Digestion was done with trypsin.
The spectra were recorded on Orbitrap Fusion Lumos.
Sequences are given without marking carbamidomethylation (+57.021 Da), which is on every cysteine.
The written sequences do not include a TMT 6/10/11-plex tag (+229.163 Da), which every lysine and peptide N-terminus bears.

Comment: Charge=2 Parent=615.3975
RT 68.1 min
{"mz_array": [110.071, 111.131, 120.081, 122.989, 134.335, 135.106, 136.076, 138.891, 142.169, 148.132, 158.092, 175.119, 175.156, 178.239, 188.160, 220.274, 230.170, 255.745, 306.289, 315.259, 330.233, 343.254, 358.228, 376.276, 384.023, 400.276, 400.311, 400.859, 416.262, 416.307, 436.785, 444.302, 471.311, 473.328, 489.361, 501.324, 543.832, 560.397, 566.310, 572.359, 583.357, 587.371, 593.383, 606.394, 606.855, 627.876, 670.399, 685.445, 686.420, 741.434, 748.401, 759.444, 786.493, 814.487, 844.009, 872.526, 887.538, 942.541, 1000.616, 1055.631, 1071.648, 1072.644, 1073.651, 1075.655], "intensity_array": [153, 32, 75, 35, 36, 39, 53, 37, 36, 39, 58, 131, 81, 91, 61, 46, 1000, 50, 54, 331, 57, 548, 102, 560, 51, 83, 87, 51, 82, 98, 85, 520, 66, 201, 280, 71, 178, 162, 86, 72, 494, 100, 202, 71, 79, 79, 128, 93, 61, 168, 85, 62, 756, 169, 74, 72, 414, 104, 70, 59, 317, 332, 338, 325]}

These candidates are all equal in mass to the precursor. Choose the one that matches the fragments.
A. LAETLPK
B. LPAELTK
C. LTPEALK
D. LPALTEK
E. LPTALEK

Best fit: C

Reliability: 90%
Annotated peaks:
- tag ion, 230.170
- a1, 315.259
- b1, 343.254
- y1, 376.276
- a2, 416.307
- b2, 444.302
- y2, 489.361
- y3, 560.397
- prec-H2O^2, 606.394
- b4, 670.399
- b5, 741.434
- y5, 786.493
- y6, 887.538